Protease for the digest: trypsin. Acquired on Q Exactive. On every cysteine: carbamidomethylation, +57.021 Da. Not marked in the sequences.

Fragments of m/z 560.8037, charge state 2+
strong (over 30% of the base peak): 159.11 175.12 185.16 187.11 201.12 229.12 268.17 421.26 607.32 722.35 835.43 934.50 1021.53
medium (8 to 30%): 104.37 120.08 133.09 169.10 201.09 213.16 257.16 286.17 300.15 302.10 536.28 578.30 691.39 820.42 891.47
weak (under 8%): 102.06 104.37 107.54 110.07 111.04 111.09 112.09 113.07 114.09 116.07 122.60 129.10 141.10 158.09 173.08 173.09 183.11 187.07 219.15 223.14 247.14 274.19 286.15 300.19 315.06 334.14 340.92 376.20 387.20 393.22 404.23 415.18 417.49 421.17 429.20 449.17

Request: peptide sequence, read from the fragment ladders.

Taking the precursor at m/z 560.8037 with its charge of 2+, we get a neutral mass of 1119.593 Da.

Starting from water plus a proton (19.018), the y series reads from the C-terminus:
y1 175.12: +156.10 = R
y2 274.19: +99.07 = V
y3 421.26: +147.07 = F
y4 536.28: +115.02 = D
y5 607.32: +71.04 = A
y6 722.35: +115.03 = D
y7 835.43: +113.08 = L/I
y8 934.50: +99.07 = V
y9 1021.53: +87.03 = S
Last y -> MH+ (whole peptide): 99.07 = V

b ladder (N-terminus first), start = proton (1.007):
b2 187.11: +186.10 = maybe S + V; order not shown
b3 286.17: +99.06 = V

Peptide: VSVLDADFVR | calculated mass: 1119.592 Da. These steps cannot tell L from I.

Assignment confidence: 0.99
Peak assignments:
175.12	y1
274.19	y2
421.26	y3
536.28	y4
607.32	y5
722.35	y6
835.43	y7
934.50	y8
1021.53	y9
187.11	b2
286.17	b3
158.09	y1-NH3
257.16	y2-NH3
404.23	y3-NH3
169.10	b2-H2O
268.17	b3-H2O
159.11	a2
185.16	int VL-CO
187.07	int DA
201.12	int LD-CO
213.16	int VL
219.15	int FV-CO
229.12	int LD
247.14	int FV
300.15	int LDA
302.10	int DAD
334.14	int ADF
415.18	int LDAD
449.17	int DADF
112.09	imm. R-NH3
120.08	imm. F